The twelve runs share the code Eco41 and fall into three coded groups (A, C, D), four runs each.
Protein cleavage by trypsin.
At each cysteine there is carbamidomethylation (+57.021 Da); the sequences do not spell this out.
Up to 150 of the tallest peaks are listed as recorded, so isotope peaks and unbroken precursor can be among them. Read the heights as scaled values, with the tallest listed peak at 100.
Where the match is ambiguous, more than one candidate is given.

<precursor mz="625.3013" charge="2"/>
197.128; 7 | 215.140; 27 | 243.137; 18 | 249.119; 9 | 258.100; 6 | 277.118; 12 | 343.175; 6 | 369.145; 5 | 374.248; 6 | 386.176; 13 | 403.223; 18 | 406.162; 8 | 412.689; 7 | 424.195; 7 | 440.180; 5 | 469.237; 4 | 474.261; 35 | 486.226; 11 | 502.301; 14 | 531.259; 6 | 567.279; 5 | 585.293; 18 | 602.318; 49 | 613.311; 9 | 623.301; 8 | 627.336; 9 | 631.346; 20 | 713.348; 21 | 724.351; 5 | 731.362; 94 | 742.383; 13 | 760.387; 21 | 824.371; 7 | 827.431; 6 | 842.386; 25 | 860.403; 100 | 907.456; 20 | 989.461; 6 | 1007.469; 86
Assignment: ELFEEQAK(succ)R
Assignment confidence: 90%
Other contenders: n/a
Modified residues: succinylation on K8; Theoretical neutral mass: 1248.5986 Da; Intensity explained: 67%; Backbone bonds with an ion: 6 of 8; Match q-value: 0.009; Residues the ladder does not order: E1-L2, K8-R9
Peak identities: 403.223 y2 +K(succ)R, 474.261 y3 +A, 602.318 y4 +Q, 731.362 y5 +E, 860.403 y6 +E, 1007.469 y7 +F, 585.293 y4-NH3, 713.348 y5-H2O, 842.386 y6-H2O, 989.461 y7-H2O, 215.140 a2, 249.119 internal FE-CO, 277.118 internal FE